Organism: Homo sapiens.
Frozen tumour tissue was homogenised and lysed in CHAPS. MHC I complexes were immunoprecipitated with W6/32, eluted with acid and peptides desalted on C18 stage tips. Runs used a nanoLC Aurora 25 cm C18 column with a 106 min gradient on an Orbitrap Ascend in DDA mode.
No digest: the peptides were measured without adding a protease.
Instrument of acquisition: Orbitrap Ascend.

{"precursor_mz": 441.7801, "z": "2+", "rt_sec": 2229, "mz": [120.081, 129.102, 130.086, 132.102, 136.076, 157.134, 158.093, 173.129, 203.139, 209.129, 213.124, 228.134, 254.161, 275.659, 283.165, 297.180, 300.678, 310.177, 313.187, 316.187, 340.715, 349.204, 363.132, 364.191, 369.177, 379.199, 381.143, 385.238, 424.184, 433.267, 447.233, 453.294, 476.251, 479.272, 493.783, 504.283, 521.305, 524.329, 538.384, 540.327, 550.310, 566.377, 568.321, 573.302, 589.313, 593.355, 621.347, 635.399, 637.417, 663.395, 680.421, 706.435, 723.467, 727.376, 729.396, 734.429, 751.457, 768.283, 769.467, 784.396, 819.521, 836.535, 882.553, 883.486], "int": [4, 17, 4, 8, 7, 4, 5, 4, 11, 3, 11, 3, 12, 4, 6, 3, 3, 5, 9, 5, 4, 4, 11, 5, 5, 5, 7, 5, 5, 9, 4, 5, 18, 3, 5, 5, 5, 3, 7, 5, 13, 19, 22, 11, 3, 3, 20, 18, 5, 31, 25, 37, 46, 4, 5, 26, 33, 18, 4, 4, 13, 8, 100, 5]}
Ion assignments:
132.102 → y1+ +L
203.139 → y2+ +A
254.161 → b2+ +RP
453.294 → b4+ +KA
566.377 → b5+ +L
680.421 → b6+ +N
340.715 → b6++
751.457 → b7+ +A
663.395 → b6-NH3+
734.429 → b7-NH3+
538.384 → a5+
723.467 → a7+
433.267 → precursor-NH3++
882.553 → precursor+
Best hit: RPKALNAL (0.99)
Formula: C39H71N13O10; Error: +1.1 ppm; Matched intensity: 47%; Bonds covered: 5 of 7; Source protein: Enoyl-CoA hydratase, mitochondrial (ECHS1, P30084); Residues: 54-61; Residues the ladder does not order: R1-P2, K3-A4